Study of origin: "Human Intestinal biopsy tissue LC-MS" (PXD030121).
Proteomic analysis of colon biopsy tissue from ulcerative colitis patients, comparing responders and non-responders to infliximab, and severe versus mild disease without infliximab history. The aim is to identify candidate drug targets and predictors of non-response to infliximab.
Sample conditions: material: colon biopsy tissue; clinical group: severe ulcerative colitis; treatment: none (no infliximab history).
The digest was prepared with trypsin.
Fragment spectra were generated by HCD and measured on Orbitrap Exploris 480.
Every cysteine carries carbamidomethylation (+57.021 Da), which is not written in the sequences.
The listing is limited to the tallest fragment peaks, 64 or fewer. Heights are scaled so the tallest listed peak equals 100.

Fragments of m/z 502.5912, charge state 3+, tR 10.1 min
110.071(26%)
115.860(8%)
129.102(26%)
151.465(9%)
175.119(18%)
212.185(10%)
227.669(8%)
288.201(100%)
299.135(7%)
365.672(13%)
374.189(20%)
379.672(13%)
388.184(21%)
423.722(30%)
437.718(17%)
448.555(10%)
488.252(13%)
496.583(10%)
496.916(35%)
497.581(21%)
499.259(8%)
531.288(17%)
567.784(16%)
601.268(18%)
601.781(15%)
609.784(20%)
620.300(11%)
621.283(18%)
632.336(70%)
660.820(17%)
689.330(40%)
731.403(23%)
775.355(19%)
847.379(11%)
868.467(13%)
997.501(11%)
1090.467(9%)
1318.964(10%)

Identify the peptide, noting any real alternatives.
KGWHEHVTQDLR
Chance of being right: 99%
Close rivals: none found

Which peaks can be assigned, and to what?
  175.119 y1
  288.201 y2
  531.288 y4
  632.336 y5
  731.403 y6
  868.467 y7
  997.501 y8
  499.259 y8 2+
  567.784 y9 2+
  660.820 y10 2+
  689.330 y11 2+
  775.355 b6
  388.184 b6 2+
  437.718 b7 2+
  609.784 b10 2+
  620.300 b5-H2O
  621.283 b5-NH3
  379.672 b6-NH3 2+
  601.268 b10-NH3 2+
  496.583 p-H2O 3+
  496.916 p-NH3 3+
  110.071 imm. H

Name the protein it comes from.
CREB-binding protein (CREBBP, Q92793), residues 590 to 601.

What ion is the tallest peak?
The ion y2 gives the peak at m/z 288.201; it corresponds to the last 2 residues (LR), charge 1+.

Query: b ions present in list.
b6, b7 and b10.